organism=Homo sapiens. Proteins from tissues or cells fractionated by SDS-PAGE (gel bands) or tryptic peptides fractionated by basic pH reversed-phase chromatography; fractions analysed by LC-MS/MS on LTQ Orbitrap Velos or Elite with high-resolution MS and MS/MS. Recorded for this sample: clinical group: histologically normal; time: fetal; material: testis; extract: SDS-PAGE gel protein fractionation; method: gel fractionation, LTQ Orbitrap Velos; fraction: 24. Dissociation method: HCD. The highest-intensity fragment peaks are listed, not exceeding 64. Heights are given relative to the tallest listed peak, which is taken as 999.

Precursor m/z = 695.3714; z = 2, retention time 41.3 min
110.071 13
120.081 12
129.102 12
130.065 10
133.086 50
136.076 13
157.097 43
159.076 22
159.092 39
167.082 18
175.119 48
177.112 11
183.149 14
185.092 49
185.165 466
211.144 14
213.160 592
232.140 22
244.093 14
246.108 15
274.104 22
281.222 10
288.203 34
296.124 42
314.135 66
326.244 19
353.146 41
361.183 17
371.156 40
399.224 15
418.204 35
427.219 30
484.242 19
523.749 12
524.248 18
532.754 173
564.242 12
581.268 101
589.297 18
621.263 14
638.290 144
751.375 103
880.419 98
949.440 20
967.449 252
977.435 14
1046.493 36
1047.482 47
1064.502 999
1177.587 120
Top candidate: LVIPSELGYGERG
Probability: 99%
Calculated mass: 1388.7300 Da; Error: -1.2 ppm; Share of listed intensity explained: 89%; Bond coverage: 10 of 12; Protein: Peptidyl-prolyl cis-trans isomerase FKBP2 (FKBP2, P26885); Residues: 104-116; Species: Homo sapiens; Neutral mass: 1388.728 Da
Labelled peaks:
110.071 13 ?
120.081 12 ?
129.102 12 ?
130.065 10 ?
133.086 50 ?
136.076 13 imm Y
157.097 43 internal PS-28
159.076 22 ?
159.092 39 ?
167.082 18 internal PS-18
175.119 48 ?
177.112 11 ?
183.149 14 internal IP-28
185.092 49 internal PS
185.165 466 a2
211.144 14 internal IP
213.160 592 b2
232.140 22 y2
244.093 14 ?
246.108 15 ?
274.104 22 ?
281.222 10 ?
288.203 34 ?
296.124 42 internal PSE-18
314.135 66 internal PSE
326.244 19 b3
353.146 41 ?
361.183 17 y3
371.156 40 ?
399.224 15 ?
418.204 35 y4
427.219 30 internal IPSE
484.242 19 internal PSELG
523.749 12 y10-18^2
524.248 18 ?
532.754 173 y10^2
564.242 12 y5-17
581.268 101 y5
589.297 18 y11^2
621.263 14 y6-17
638.290 144 y6
751.375 103 y7
880.419 98 y8
949.440 20 y9-18
967.449 252 y9
977.435 14 ?
1046.493 36 y10-18
1047.482 47 y10-17
1064.502 999 y10
1177.587 120 y11